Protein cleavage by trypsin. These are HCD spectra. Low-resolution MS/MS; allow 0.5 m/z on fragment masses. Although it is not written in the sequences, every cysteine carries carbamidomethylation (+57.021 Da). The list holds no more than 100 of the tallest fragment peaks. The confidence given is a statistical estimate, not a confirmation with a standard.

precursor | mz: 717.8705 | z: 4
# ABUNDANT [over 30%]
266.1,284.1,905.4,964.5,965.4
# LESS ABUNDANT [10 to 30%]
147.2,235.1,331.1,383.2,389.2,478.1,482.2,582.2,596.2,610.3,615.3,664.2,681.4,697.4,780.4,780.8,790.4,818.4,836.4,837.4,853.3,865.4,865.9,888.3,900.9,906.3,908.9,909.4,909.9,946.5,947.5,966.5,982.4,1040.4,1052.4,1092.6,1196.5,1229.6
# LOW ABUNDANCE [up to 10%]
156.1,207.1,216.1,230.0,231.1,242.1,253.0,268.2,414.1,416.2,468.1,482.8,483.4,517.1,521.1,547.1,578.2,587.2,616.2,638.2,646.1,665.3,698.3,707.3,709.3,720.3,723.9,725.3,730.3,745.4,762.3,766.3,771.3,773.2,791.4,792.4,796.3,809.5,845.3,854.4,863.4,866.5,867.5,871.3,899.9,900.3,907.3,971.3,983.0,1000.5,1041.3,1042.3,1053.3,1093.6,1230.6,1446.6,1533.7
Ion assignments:
147.2 → y1 +K
284.1 → y2 +H
383.2 → y3 +V
482.2 → y4 +V
610.3 → y5 +Q
697.4 → y6 +S
796.3 → y7 +V
867.5 → y8 +A
964.5 → y9 +P
482.8 → y9(2+)
1092.6 → y10 +K
1229.6 → y11 +H
615.3 → y11(2+)
730.3 → y13(2+) +ND
780.4 → y14(2+) +T
865.4 → y16(2+) +GI
908.9 → y17(2+) +S
982.4 → y18(2+) +F
1040.4 → y19(2+) +D
242.1 → b2 +KI
389.2 → b3 +F
790.4 → b7
905.4 → b8 +D
1052.4 → b9 +F
1196.5 → b11 +SG
266.1 → y2-H2O
946.5 → y9-H2O
771.3 → y14-H2O(2+)
899.9 → y17-H2O(2+)
888.3 → b8-NH3
698.3 → y6+i
791.4 → b7+i
906.3 → b8+i
965.4 → y9+i
1053.3 → b9+i
1093.6 → y10+i
1230.6 → y11+i
Peptide matches:
#1 KIFTNDADFSGITNDHKPAVSQVVHK (99%)
Modified residues: none
Chemical formula: C127H198N36O40
Mass error: -1.3 ppm
Explained intensity: 56%
Cleavages seen: 20 of 25
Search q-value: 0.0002
Order taken from the database: K1-I2, T4-A7, N14-D15